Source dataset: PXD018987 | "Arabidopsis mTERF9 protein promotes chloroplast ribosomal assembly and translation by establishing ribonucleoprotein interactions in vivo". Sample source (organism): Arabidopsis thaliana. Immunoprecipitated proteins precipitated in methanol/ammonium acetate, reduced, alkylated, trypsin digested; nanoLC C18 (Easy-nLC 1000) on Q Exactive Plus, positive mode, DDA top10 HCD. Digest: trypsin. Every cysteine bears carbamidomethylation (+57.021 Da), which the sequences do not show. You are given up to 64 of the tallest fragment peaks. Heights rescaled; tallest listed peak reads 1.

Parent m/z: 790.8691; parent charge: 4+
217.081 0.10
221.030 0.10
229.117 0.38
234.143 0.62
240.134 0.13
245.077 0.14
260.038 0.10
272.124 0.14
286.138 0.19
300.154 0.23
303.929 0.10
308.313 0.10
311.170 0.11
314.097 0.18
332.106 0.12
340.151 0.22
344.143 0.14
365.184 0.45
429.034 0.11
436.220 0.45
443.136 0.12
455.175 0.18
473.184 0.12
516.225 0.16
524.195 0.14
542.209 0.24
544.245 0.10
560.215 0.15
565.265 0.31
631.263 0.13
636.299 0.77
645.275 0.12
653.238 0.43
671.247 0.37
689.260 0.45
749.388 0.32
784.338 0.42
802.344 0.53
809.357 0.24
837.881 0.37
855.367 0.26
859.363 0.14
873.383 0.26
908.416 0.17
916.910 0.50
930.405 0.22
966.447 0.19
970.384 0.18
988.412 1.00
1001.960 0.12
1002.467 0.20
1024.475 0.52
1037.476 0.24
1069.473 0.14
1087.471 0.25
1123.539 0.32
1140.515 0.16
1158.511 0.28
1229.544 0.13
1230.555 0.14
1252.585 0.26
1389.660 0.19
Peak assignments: 234.143 (y2), 365.184 (y3), 436.220 (y4), 565.265 (y5), 636.299 (y6), 749.388 (y7), 1024.475 (y10), 1123.539 (y11), 1252.585 (y12), 1389.660 (y13), 809.357 (y15^2), 837.881 (y16^2), 916.910 (y18^2), 966.447 (y19^2), 1001.960 (y20^2), 1037.476 (y21^2), 229.117 (b2), 473.184 (b4), 560.215 (b5), 689.260 (b6), 802.344 (b7), 873.383 (b8), 988.412 (b9), 1087.471 (b10), 1158.511 (b11), 1229.544 (b12), 340.151 (b3-H2O), 455.175 (b4-H2O), 542.209 (b5-H2O), 671.247 (b6-H2O), 784.338 (b7-H2O), 855.367 (b8-H2O), 970.384 (b9-H2O), 1069.473 (b10-H2O), 1140.515 (b11-H2O), 217.081 (int SE), 245.077 (int ED), 272.124 (int AEA), 286.138 (int ADV), 300.154 (int LAD), 314.097 (int EDS-H2O), 332.106 (int EDS), 344.143 (int VED), 1002.467 (y20^2 iso1), 1230.555 (b12 iso1)
Matches:
  EVEDSELADVAAVSAGNNHEVGSMIAEAMSK: 0.99
PTMs: none; Calculated monoisotopic mass: 3159.4336 Da; Precursor error: +4.3 ppm; Observed mass: 3159.447 Da; Residues the ladder does not order: E1-V2, E3-D4, S14-A15, G22-M24, S30-K31